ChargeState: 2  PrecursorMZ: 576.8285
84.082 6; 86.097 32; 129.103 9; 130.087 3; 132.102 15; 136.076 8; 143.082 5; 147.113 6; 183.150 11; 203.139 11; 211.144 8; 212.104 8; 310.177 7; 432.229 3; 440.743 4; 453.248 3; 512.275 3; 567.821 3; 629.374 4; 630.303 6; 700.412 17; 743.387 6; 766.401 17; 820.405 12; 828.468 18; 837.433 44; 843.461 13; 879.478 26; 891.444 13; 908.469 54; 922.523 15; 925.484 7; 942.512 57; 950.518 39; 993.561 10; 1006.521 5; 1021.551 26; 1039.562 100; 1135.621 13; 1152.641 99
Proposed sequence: LPNQARAQAAL (confidence 99%)
Modifications: none
Theoretical neutral mass: 1151.6411 Da
Mass error: +1.2 ppm
Intensity explained: 56%
Cleavages seen: 8 of 10
Source protein: Polypyrimidine tract-binding protein 3 (PTBP3, O95758)
Location: 141-151
Protein's organism: Homo sapiens
Measured neutral mass: 1151.642 Da
Order taken from the database: R6-Q8
Ions assigned: y1 (132.102); y2 (203.139); y6 (629.374); y7 (700.412); y8 (828.468); y9 (942.512); y10 (1039.562); b2 (211.144); b4 (453.248); b8 (879.478); b9 (950.518); b10 (1021.551); y9-NH3 (925.484); a2 (183.150); a9 (922.523); a10 (993.561); parent-H2O^2 (567.821); int AA (143.082); int PN (212.104); L/I immonium (86.097)

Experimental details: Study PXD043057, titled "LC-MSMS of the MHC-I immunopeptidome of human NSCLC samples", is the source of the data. The sample under study is from Homo sapiens. Experimental condition: material: lung tumor tissue; clinical group: non-small cell lung carcinoma; extract: MHC class I immunoprecipitation (W6/32), eluted peptides. No digest: the peptides were measured without adding a protease. Data were collected on orbitrap.